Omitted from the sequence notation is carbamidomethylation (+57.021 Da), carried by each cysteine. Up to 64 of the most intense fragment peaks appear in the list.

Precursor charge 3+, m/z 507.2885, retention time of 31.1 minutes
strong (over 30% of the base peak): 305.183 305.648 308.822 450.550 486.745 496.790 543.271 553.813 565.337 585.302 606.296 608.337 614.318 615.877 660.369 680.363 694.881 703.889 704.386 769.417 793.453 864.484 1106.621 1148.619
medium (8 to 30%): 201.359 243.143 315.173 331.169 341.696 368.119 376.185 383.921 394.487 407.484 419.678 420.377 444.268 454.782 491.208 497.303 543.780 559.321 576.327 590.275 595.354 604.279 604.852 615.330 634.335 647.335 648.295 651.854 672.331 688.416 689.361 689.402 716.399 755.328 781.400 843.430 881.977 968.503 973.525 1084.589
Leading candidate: ISNVNKALDFIASK - high, 99%
Modifications: none; Mass error: +2.0 ppm; Stretches of unproven order: N3-V4, F10-I11, A12-K14
Fragment assignments: 305.183 = y3, 376.185 = int. LDF, 496.790 = y9^2+, 553.813 = y10^2+, 565.337 = y5, 608.337 = b11^2+, 651.854 = y12-NH3^2+, 660.369 = y12^2+, 680.363 = y6, 694.881 = y13-H2O^2+, 703.889 = y13^2+, 704.386 = y13^2+ isotope, 793.453 = y7, 864.484 = y8, 1084.589 = b10-H2O, 1106.621 = y10

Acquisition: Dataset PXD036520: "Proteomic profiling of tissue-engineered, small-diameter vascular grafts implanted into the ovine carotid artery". Sample species: Ovis aries. Enzyme: trypsin. MS/MS acquired on timsTOF Pro.